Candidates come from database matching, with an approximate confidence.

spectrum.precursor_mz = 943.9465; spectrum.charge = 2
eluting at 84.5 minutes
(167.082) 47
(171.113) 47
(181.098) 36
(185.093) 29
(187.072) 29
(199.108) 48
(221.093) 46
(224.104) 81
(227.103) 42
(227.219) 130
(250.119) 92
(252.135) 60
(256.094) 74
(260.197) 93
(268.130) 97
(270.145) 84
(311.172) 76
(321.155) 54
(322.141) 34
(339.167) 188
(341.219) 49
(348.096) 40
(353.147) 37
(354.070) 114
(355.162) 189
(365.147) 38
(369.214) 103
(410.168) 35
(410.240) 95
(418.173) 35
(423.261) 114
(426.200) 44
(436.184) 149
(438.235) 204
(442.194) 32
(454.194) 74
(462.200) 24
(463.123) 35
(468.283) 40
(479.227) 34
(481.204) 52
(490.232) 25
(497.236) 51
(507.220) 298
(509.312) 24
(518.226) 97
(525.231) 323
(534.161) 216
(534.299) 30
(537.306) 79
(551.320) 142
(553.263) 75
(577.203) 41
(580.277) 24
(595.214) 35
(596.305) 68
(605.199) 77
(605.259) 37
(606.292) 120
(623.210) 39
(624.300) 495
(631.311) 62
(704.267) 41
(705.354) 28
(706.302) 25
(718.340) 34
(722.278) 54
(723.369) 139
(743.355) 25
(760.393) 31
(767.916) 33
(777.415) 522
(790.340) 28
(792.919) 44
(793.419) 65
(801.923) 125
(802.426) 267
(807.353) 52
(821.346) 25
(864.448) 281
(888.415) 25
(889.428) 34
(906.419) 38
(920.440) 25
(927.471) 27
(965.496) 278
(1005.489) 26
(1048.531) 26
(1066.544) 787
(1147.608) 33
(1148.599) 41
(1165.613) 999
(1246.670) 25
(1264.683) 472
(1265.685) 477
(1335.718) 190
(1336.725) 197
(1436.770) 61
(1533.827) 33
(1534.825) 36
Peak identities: 260.197: y2 +IK, 423.261: y3 +Y, 551.320: y4 +Q, 777.415: y6 +PE, 864.448: y7 +S, 965.496: y8 +T, 1066.544: y9 +T, 1165.613: y10 +V, 1264.683: y11 +V, 1335.718: y12 +A, 1436.770: y13 +T, 1533.827: y14 +P, 187.072: b2 +AD, 354.070: b3 +S(ph), 623.210: b6 +PTA, 722.278: b7 +V, 821.346: b8 +V, 760.393: y6-NH3, 1048.531: y9-H2O, 1147.608: y10-H2O, 1246.670: y11-H2O, 801.923: y15-H3PO4²⁺, 256.094: b3-H3PO4, 353.147: b4-H3PO4, 454.194: b5-H3PO4, 534.161: b5-H2O, 525.231: b6-H3PO4, 605.199: b6-H2O, 624.300: b7-H3PO4, 704.267: b7-H2O, 723.369: b8-H3PO4, 595.214: a6, 167.082: internal-SP-H2O, 171.113: internal-AV, 181.098: internal-PT-H2O, 185.093: internal-SP, 199.108: internal-PT, 227.103: internal-PE, 252.135: internal-PTA-H2O, 270.145: internal-PTA, 355.162: internal-PEQ, 369.214: internal-PTAV, 442.194: internal-SPEQ, 468.283: internal-PTAVV, 518.226: internal-PEQY, 631.311: internal-PEQYI, 1265.685: y11+i, 1336.725: y12+i, 1534.825: y14+i
Peptide call: ADS(ph)PTAVVTTSPEQYIK 99%
PTMs: phosphorylation on S3; Monoisotopic mass: 1885.8710 Da; Backbone bonds with an ion: 13 of 16; Protein match: Eukaryotic translation initiation factor 4E family member 1c isoform X1 (eif4e1c, A0AC58H109); Measured neutral mass: 1885.878 Da; Residues whose order the peaks leave open: A1-D2, P12-E13, I16-K17

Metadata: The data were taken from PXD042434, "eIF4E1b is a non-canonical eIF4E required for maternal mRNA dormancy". Source species: Danio rerio. Protease for the digest: trypsin. Spectra were acquired by HCD fragmentation.